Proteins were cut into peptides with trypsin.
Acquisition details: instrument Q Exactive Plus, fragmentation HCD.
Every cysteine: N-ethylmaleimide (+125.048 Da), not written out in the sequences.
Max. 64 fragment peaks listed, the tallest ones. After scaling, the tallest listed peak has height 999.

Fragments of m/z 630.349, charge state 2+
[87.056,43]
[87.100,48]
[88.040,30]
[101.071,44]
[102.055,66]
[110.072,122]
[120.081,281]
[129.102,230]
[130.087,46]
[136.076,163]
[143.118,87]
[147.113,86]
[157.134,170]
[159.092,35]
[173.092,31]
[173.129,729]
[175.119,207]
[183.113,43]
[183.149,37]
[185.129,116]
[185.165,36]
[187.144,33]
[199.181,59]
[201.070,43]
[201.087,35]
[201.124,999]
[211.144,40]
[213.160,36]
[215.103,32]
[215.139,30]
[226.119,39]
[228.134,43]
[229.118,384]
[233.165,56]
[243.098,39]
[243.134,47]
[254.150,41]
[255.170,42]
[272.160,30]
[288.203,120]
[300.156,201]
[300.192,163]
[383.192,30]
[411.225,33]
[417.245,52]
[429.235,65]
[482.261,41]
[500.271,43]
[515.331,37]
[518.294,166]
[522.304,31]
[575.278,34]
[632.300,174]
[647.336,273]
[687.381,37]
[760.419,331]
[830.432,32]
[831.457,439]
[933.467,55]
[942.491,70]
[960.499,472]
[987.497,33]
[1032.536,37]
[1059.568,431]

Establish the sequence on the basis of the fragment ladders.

Precursor neutral mass is 1258.683 Da (m/z 630.349, charge state 2+).

y ladder as read from the C-terminus, with water plus a proton (19.018) as the base:
y1 175.119: +156.101 = R
y2 288.203: +113.084 = L/I
y3 417.245: +129.042 = E
y4 518.294: +101.049 = T
y5 647.336: +129.042 = E
y6 760.419: +113.083 = L/I
y7 831.457: +71.038 = A
y8 960.499: +129.042 = E
y9 1059.568: +99.069 = V
Last y ion to MH+: 200.12 = tentatively L/I + S, or T + V, order unknown

b ladder as read from the N-terminus, with a proton (1.007) as the base:
b2 201.124: +200.117 = tentatively L/I + S, or T + V, order unknown
b3 300.192: +99.068 = V
b4 429.235: +129.043 = E
b5 500.271: +71.036 = A

Combined: (200.117 Da)VEALETELR. These steps give only the mass of each gap. Mass does not tell L from I, so L stands for either.

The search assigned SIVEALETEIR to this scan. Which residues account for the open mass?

SI weighs 200.116, for the gap of 200.117.
Total: 1258.677 Da calculated, 1258.683 Da from the precursor.

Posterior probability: 0.90
Interpreted peaks:
mz,ion
102.055,imm E
157.134,internal AL-CO
173.092,internal EA-CO
173.129,a2
175.119,y1
183.113,b2-H2O
185.129,internal AL
185.165,internal IV-CO
201.087,internal EA
201.124,b2
213.160,internal IV
215.139,internal LE-CO
229.118,internal VE
243.134,internal LE
288.203,y2
300.156,internal VEA
300.192,b3
411.225,b4-H2O
417.245,y3
429.235,b4
482.261,b5-H2O
500.271,b5
518.294,y4
647.336,y5
760.419,y6
831.457,y7
942.491,y8-H2O
960.499,y8
1059.568,y9